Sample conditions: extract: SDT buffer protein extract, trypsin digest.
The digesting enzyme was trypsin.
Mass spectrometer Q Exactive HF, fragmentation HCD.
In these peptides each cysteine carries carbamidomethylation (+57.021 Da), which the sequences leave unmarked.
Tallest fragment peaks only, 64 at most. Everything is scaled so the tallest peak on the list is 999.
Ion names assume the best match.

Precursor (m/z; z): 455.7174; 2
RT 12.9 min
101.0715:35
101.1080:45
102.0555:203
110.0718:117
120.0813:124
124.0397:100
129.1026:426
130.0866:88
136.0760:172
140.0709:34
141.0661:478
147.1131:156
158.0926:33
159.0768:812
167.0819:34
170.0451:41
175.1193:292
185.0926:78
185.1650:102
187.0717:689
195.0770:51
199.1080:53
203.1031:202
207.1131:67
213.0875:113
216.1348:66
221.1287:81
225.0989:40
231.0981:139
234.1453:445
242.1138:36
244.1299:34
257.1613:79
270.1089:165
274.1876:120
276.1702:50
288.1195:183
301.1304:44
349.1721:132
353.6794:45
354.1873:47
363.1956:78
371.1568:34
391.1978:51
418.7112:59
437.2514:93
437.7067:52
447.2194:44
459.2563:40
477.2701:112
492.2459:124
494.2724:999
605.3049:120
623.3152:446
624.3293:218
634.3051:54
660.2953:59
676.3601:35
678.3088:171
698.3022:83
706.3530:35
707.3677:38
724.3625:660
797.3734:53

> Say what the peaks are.
y1 (175.1193) | y2 (274.1876) | y3 (437.2514) | y4 (494.2724) | y5 (623.3152) | y6 (724.3625) | b2 (187.0717) | b3 (288.1195) | y1-NH3 (158.0926) | y2-NH3 (257.1613) | y5-H2O (605.3049) | y6-H2O (706.3530) | y6-H2O++ (353.6794) | b3-H2O (270.1089) | a2 (159.0768) | internal ET-CO (203.1031) | internal ET-H2O (213.0875) | internal ET (231.0981) | imm(E) (102.0555) | imm(Y) (136.0760)

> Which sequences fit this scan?
GETEGYVR
Reliability: almost certain, 99%

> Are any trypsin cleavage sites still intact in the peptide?
No missed sites.

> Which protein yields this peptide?
Lupus La protein homolog (LOC116298004, A0A6P8IAG4, Actinia tenebrosa), residues 277 to 284.